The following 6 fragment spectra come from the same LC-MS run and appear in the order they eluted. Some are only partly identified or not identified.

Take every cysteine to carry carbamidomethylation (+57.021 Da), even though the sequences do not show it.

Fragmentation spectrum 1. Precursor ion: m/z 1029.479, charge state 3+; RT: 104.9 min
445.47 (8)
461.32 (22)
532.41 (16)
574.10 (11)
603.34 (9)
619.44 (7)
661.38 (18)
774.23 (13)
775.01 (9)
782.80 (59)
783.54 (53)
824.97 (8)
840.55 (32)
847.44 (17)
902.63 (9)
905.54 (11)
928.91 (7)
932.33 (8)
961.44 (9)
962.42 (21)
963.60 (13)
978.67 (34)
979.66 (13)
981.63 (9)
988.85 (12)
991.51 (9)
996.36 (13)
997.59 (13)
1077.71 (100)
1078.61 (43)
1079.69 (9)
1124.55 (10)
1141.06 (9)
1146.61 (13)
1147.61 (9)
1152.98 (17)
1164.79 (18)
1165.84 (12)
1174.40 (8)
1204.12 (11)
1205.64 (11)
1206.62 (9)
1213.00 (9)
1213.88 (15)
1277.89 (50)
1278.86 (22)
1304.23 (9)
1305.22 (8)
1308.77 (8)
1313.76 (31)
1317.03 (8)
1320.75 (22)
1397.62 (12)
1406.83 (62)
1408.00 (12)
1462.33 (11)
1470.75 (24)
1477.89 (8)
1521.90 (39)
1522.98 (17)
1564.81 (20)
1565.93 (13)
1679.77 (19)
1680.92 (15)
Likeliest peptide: unassigned

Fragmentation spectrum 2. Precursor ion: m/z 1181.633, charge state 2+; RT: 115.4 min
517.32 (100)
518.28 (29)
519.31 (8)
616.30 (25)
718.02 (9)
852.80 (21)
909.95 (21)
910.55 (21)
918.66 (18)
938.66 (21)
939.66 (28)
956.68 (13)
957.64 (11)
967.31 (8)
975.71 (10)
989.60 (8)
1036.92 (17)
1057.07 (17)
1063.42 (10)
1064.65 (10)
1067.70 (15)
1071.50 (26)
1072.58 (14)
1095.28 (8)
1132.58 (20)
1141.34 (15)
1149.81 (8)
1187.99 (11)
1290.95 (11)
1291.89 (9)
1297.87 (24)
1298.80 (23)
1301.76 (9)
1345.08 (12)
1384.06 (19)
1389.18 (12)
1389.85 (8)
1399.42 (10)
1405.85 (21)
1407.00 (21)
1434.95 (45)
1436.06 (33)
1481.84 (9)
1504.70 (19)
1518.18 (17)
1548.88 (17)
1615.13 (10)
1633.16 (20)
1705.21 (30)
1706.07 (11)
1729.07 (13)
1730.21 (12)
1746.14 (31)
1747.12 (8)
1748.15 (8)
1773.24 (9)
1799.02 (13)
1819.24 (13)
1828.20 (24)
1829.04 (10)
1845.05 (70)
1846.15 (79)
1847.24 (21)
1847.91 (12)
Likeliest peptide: DIVTNN[Deamidated]GVIHLIDQ[Deamidated]VLVPDSAK
P(correct): 0.45
Could also be: DIVTN[Deamidated]N[Deamidated]GVIHLIDQVLVPDSAK (prob. 0.30); DIVTN[Deamidated]NGVIHLIDQ[Deamidated]VLVPDSAK (prob. 0.20)
Positional isomers that this scan does not fully resolve.
Fragment annotation (best match):
517.32 (100) y(5)
518.28 (29) y(5) iso1
519.31 (8) n/a
616.30 (25) y(6)
718.02 (9) n/a
852.80 (21) n/a
909.95 (21) n/a
910.55 (21) b(9)-NH3 or y(17) 2+
918.66 (18) n/a
938.66 (21) n/a
939.66 (28) y(9)-H2O
956.68 (13) n/a
957.64 (11) n/a
967.31 (8) n/a
975.71 (10) n/a
989.60 (8) n/a
1036.92 (17) n/a
1057.07 (17) n/a
1063.42 (10) n/a
1064.65 (10) n/a
1067.70 (15) y(20) 2+
1071.50 (26) n/a
1072.58 (14) n/a
1095.28 (8) n/a
1132.58 (20) n/a
1141.34 (15) n/a
1149.81 (8) a(11)
1187.99 (11) n/a
1290.95 (11) b(12)
1291.89 (9) b(12) iso1
1297.87 (24) n/a
1298.80 (23) n/a
1301.76 (9) n/a
1345.08 (12) n/a
1384.06 (19) n/a
1389.18 (12) n/a
1389.85 (8) n/a
1399.42 (10) n/a
1405.85 (21) b(13)
1407.00 (21) b(13) iso1
1434.95 (45) n/a
1436.06 (33) n/a
1481.84 (9) n/a
1504.70 (19) n/a
1518.18 (17) n/a
1548.88 (17) y(14)
1615.13 (10) n/a
1633.16 (20) n/a
1705.21 (30) y(16)
1706.07 (11) y(16) iso1
1729.07 (13) b(16)-H2O
1730.21 (12) b(16)-H2O iso1
1746.14 (31) n/a
1747.12 (8) n/a
1748.15 (8) n/a
1773.24 (9) n/a
1799.02 (13) n/a
1819.24 (13) n/a
1828.20 (24) b(17)-H2O
1829.04 (10) n/a
1845.05 (70) n/a
1846.15 (79) n/a
1847.24 (21) n/a
1847.91 (12) n/a

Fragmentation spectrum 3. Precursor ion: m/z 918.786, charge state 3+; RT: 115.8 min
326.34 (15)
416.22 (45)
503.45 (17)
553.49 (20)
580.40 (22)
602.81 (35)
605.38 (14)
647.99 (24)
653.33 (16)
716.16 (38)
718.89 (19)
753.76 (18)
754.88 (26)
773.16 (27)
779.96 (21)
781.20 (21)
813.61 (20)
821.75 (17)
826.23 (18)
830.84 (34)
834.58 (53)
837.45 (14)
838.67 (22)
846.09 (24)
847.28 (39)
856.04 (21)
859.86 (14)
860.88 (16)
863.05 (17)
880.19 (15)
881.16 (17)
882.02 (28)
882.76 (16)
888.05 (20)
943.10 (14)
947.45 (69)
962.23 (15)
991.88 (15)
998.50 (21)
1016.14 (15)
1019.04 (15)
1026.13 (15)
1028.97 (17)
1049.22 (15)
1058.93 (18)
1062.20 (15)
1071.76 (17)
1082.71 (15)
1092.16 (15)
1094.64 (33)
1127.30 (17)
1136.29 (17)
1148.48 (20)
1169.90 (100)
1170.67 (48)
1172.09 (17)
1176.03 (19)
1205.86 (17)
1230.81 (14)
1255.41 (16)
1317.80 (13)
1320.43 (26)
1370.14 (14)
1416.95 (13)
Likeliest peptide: M[Oxidation]ELSDEVREVLLQTFLDDTSPGDK selected as M+1
P(correct): 0.85
Modified residues: oxidation on M1
Fragment annotation:
326.34 (15) n/a
416.22 (45) y(4)
503.45 (17) y(5)
553.49 (20) b(9) 2+
580.40 (22) n/a
602.81 (35) b(10) 2+
605.38 (14) n/a
647.99 (24) n/a
653.33 (16) n/a
716.16 (38) b(12) 2+
718.89 (19) y(13) 2+
753.76 (18) n/a
754.88 (26) n/a
773.16 (27) n/a
779.96 (21) b(13) 2+
781.20 (21) n/a
813.61 (20) n/a
821.75 (17) n/a
826.23 (18) n/a
830.84 (34) b(14) 2+
834.58 (53) y(8)
837.45 (14) n/a
838.67 (22) n/a
846.09 (24) n/a
847.28 (39) n/a
856.04 (21) n/a
859.86 (14) n/a
860.88 (16) n/a
863.05 (17) n/a
880.19 (15) n/a
881.16 (17) n/a
882.02 (28) n/a
882.76 (16) n/a
888.05 (20) n/a
943.10 (14) n/a
947.45 (69) y(9)
962.23 (15) n/a
991.88 (15) n/a
998.50 (21) n/a
1016.14 (15) n/a
1019.04 (15) n/a
1026.13 (15) n/a
1028.97 (17) n/a
1049.22 (15) n/a
1058.93 (18) n/a
1062.20 (15) n/a
1071.76 (17) n/a
1082.71 (15) n/a
1092.16 (15) n/a
1094.64 (33) y(10)
1127.30 (17) n/a
1136.29 (17) n/a
1148.48 (20) n/a
1169.90 (100) b(20) 2+
1170.67 (48) n/a
1172.09 (17) n/a
1176.03 (19) n/a
1205.86 (17) n/a
1230.81 (14) n/a
1255.41 (16) n/a
1317.80 (13) b(11)
1320.43 (26) n/a
1370.14 (14) n/a
1416.95 (13) n/a

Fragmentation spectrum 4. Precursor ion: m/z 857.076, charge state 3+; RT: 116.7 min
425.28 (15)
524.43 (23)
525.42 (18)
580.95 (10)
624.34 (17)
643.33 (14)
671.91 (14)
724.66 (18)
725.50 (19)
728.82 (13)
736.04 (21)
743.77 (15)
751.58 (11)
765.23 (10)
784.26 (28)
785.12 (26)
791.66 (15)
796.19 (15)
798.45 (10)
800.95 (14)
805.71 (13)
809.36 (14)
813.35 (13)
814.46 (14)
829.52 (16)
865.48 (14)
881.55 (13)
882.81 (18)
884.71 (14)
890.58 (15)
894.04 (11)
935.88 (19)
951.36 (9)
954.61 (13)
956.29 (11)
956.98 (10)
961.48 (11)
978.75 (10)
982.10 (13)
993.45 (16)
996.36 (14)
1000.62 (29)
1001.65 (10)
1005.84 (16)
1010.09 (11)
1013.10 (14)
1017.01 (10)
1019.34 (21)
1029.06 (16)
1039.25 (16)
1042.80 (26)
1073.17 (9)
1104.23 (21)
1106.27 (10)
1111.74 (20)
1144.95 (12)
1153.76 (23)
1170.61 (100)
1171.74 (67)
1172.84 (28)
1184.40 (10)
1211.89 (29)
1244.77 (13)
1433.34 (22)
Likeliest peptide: GCSSSTSVFVTLDNNVVN[Deamidated]GSSPAIR
P(correct): 0.30
Could also be: GCSSSTSVFVTLDNN[Deamidated]VVNGSSPAIR (prob. 0.10); GCSSSTSVFVTLDN[Deamidated]NVVNGSSPAIR (prob. 0.05)
Fragment annotation (best match):
425.28 (15) n/a
524.43 (23) n/a
525.42 (18) n/a
580.95 (10) n/a
624.34 (17) n/a
643.33 (14) n/a
671.91 (14) n/a
724.66 (18) n/a
725.50 (19) n/a
728.82 (13) y(14) 2+ or b(14) 2+
736.04 (21) n/a
743.77 (15) n/a
751.58 (11) n/a
765.23 (10) n/a
784.26 (28) n/a
785.12 (26) n/a
791.66 (15) n/a
796.19 (15) n/a
798.45 (10) n/a
800.95 (14) n/a
805.71 (13) n/a
809.36 (14) n/a
813.35 (13) n/a
814.46 (14) n/a
829.52 (16) n/a
865.48 (14) n/a
881.55 (13) n/a
882.81 (18) n/a
884.71 (14) b(17) 2+
890.58 (15) n/a
894.04 (11) n/a
935.88 (19) n/a
951.36 (9) n/a
954.61 (13) n/a
956.29 (11) n/a
956.98 (10) n/a
961.48 (11) n/a
978.75 (10) n/a
982.10 (13) n/a
993.45 (16) n/a
996.36 (14) n/a
1000.62 (29) y(10)
1001.65 (10) y(10) iso1
1005.84 (16) n/a
1010.09 (11) n/a
1013.10 (14) n/a
1017.01 (10) n/a
1019.34 (21) n/a
1029.06 (16) n/a
1039.25 (16) n/a
1042.80 (26) n/a
1073.17 (9) n/a
1104.23 (21) n/a
1106.27 (10) b(22) 2+
1111.74 (20) n/a
1144.95 (12) n/a
1153.76 (23) n/a
1170.61 (100) n/a
1171.74 (67) n/a
1172.84 (28) n/a
1184.40 (10) n/a
1211.89 (29) n/a
1244.77 (13) n/a
1433.34 (22) n/a

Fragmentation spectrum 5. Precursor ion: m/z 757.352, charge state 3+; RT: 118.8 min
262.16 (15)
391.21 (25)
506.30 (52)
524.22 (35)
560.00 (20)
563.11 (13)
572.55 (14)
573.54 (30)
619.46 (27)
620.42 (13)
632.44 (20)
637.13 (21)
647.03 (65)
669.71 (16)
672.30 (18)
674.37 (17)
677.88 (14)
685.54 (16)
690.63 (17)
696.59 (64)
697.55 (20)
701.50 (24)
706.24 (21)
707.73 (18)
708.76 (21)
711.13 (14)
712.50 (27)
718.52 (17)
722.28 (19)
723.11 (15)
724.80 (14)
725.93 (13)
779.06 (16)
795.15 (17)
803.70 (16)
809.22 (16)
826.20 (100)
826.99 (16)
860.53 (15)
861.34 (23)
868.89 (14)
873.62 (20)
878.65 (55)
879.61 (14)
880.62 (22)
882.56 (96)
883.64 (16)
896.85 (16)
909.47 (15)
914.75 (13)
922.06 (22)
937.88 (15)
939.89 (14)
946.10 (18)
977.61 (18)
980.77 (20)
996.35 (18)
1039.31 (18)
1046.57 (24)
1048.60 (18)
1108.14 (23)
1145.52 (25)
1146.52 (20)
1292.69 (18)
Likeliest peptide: LQGM[Oxidation]ENLEDVFVQMLDESR selected as M+1
P(correct): 0.75
Could also be: LQGM[Oxidation]EN[Deamidated]LEDVFVQMLDESR (prob. 0.10)
Fragment annotation (best match):
262.16 (15) y(2)
391.21 (25) y(3)
506.30 (52) y(4)
524.22 (35) b(9) 2+
560.00 (20) n/a
563.11 (13) y(9) 2+
572.55 (14) n/a
573.54 (30) b(10) 2+
619.46 (27) y(5)
620.42 (13) y(5) iso1
632.44 (20) n/a
637.13 (21) n/a
647.03 (65) b(11) 2+
669.71 (16) n/a
672.30 (18) b(6)-NH3
674.37 (17) n/a
677.88 (14) n/a
685.54 (16) n/a
690.63 (17) n/a
696.59 (64) b(12) 2+
697.55 (20) n/a
701.50 (24) n/a
706.24 (21) n/a
707.73 (18) n/a
708.76 (21) n/a
711.13 (14) n/a
712.50 (27) n/a
718.52 (17) n/a
722.28 (19) n/a
723.11 (15) n/a
724.80 (14) n/a
725.93 (13) n/a
779.06 (16) n/a
795.15 (17) n/a
803.70 (16) n/a
809.22 (16) n/a
826.20 (100) b(14) 2+
826.99 (16) n/a
860.53 (15) y(7)-H2O
861.34 (23) n/a
868.89 (14) n/a
873.62 (20) b(15)-H2O 2+
878.65 (55) y(7)
879.61 (14) y(7) iso1
880.62 (22) n/a
882.56 (96) b(15) 2+
883.64 (16) n/a
896.85 (16) n/a
909.47 (15) n/a
914.75 (13) n/a
922.06 (22) n/a
937.88 (15) n/a
939.89 (14) b(16) 2+
946.10 (18) n/a
977.61 (18) y(8)
980.77 (20) n/a
996.35 (18) n/a
1039.31 (18) n/a
1046.57 (24) b(9)
1048.60 (18) n/a
1108.14 (23) n/a
1145.52 (25) b(10)
1146.52 (20) b(10) iso1
1292.69 (18) b(11)

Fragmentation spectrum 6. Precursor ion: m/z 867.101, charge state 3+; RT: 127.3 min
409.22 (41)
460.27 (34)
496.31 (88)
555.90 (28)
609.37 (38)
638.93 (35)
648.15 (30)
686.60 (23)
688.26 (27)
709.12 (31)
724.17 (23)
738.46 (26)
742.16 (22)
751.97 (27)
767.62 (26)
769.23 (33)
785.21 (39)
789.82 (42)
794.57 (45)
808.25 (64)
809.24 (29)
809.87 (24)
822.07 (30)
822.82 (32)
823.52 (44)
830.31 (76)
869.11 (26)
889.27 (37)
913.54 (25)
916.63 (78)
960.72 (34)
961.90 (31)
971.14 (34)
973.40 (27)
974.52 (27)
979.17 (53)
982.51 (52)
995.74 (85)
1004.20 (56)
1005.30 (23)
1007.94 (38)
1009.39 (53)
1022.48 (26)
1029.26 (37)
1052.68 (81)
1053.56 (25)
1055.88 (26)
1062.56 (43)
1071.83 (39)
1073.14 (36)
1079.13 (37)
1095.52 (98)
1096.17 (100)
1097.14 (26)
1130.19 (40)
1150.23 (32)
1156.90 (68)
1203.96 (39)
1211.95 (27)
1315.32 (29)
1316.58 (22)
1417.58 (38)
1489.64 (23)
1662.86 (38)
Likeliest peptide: VLTQIGTSIQDFIEAEDELSSFR selected as M+1
P(correct): 0.70
Could also be: VLTQ[Deamidated]IGTSIQDFIEAEDELSSFR (prob. 0.10); VLTQIGTSIQ[Deamidated]DFIEAEDELSSFR (prob. 0.10)
Fragment annotation (best match):
409.22 (41) y(3)
460.27 (34) n/a
496.31 (88) y(4)
555.90 (28) n/a
609.37 (38) y(5)
638.93 (35) n/a
648.15 (30) n/a
686.60 (23) n/a
688.26 (27) n/a
709.12 (31) b(13) 2+
724.17 (23) n/a
738.46 (26) y(6)
742.16 (22) n/a
751.97 (27) n/a
767.62 (26) n/a
769.23 (33) n/a
785.21 (39) n/a
789.82 (42) n/a
794.57 (45) n/a
808.25 (64) n/a
809.24 (29) n/a
809.87 (24) n/a
822.07 (30) n/a
822.82 (32) n/a
823.52 (44) n/a
830.31 (76) n/a
869.11 (26) n/a
889.27 (37) n/a
913.54 (25) b(9)
916.63 (78) n/a
960.72 (34) n/a
961.90 (31) n/a
971.14 (34) n/a
973.40 (27) n/a
974.52 (27) n/a
979.17 (53) n/a
982.51 (52) y(8)
995.74 (85) b(18) 2+
1004.20 (56) n/a
1005.30 (23) n/a
1007.94 (38) n/a
1009.39 (53) n/a
1022.48 (26) y(18) 2+
1029.26 (37) n/a
1052.68 (81) n/a
1053.56 (25) y(9)
1055.88 (26) n/a
1062.56 (43) n/a
1071.83 (39) n/a
1073.14 (36) n/a
1079.13 (37) y(19) 2+
1095.52 (98) b(20) 2+
1096.17 (100) n/a
1097.14 (26) n/a
1130.19 (40) b(21)-H2O 2+
1150.23 (32) n/a
1156.90 (68) n/a
1203.96 (39) n/a
1211.95 (27) n/a
1315.32 (29) n/a
1316.58 (22) n/a
1417.58 (38) n/a
1489.64 (23) n/a
1662.86 (38) n/a

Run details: Digestion was done with trypsin. The spectra come from LTQ Orbitrap Velos, and fragmentation was by CID. Fragment m/z values are accurate only to about 0.5.